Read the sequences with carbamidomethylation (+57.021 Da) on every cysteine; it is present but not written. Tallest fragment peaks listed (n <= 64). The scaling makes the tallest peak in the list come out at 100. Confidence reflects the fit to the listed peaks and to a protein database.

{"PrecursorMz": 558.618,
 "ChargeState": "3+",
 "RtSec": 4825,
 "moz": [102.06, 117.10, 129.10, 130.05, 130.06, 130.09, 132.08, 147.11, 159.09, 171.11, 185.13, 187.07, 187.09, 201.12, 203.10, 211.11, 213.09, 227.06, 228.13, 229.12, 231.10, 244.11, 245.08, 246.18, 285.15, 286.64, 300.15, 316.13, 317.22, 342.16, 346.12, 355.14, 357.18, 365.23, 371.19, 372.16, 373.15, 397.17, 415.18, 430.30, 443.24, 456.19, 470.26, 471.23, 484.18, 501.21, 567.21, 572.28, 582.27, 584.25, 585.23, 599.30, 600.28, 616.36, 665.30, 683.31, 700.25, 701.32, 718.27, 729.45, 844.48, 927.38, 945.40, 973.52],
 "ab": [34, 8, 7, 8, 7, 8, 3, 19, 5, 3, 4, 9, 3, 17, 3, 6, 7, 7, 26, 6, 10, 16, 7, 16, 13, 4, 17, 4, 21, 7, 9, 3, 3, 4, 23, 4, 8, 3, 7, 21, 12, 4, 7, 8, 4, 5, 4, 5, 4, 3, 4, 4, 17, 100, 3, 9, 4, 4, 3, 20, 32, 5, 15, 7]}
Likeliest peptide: VQGWETEDLGEIAVK
Probability correct: 99%
Molecular formula: C74H116N18O26
Theoretical neutral mass: 1672.8308 Da
Bond coverage: 12 of 14
Taxon: Marchantia polymorpha
Neutral mass: 1672.832 Da
Order taken from the database: V1-Q2, G10-E11
Assignments: {"y6": 616.36, "immonium E": 102.06, "y8": 844.48, "b2": 228.13, "GEIA internal": 371.19, "y4": 430.30, "y3": 317.22, "y7": 729.45, "y1": 147.11, "LGE internal": 300.15, "DL-28 internal": 201.12, "b5": 600.28, "y2": 246.18, "GW internal": 244.11, "b8": 945.40, "b3": 285.15, "a4": 443.24, "ET internal": 231.10, "b6-18": 683.31, "TED internal": 346.12, "GE internal": 187.07, "y1-17": 130.09, "GWE internal": 373.15, "b4": 471.23, "ED internal": 245.08, "y9": 973.52, "ET-18 internal": 213.09, "ED-18 internal": 227.06, "EDLG internal": 415.18, "y1-18": 129.10, "DL internal": 229.12, "b2-17": 211.11, "a5": 572.28, "b8-18": 927.38, "QGWE internal": 501.21, "immonium W": 159.09, "b5-18": 582.27, "y7^2+": 365.23, "b6": 701.32, "IA internal": 185.13, "WE internal": 316.13, "LG internal": 171.11, "ET-28 internal": 203.10, "GWE-18 internal": 355.14}

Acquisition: Sample organism: Marchantia polymorpha. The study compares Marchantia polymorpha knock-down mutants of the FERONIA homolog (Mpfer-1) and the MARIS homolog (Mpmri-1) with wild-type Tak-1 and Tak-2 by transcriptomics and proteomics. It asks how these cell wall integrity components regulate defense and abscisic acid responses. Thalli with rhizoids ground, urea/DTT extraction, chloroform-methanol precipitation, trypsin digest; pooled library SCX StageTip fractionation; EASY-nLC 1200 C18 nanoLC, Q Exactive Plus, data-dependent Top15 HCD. Recorded for this sample: run type: fraction series; material: thallus with rhizoids; pooled conditions: Tak-1, Tak-2, Mpfer-1, Mpmri-1; extract: strong cation exchange fractionation; fraction: SCX fraction 5. The peptides result from digestion with trypsin. Recorded with HCD fragmentation (instrument: Q Exactive Plus).